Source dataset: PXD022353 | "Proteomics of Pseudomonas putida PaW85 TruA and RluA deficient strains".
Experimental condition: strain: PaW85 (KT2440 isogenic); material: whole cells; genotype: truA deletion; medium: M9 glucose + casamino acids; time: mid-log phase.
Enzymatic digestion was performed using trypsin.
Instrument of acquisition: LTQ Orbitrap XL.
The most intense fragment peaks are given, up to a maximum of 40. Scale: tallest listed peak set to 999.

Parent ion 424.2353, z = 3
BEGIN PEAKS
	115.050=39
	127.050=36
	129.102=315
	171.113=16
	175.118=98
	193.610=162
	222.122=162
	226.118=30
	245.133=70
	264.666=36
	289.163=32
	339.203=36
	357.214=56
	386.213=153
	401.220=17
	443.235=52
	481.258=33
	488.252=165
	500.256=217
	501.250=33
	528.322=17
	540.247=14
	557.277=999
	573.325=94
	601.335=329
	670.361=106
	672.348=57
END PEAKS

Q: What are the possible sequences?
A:
* DKIMILGGGPNR (99%)

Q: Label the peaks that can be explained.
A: int(GG) at 115.050 | int(LG) at 171.113 | y1 at 175.118 | y3++ at 193.610 | y4++ at 222.122 | b2-H2O at 226.118 | int(IM) at 245.133 | y2 at 289.163 | b3-H2O at 339.203 | b3 at 357.214 | y3 at 386.213 | y4 at 443.235 | b4 at 488.252 | y5 at 500.256 | y6-NH3 at 540.247 | y6 at 557.277 | b5 at 601.335 | y7 at 670.361

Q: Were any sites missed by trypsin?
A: Count: 1. Location: after K2.

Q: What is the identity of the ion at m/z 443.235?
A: m/z 443.235 is assigned as y4, that is, the last 4 residues (GPNR), charge 1+.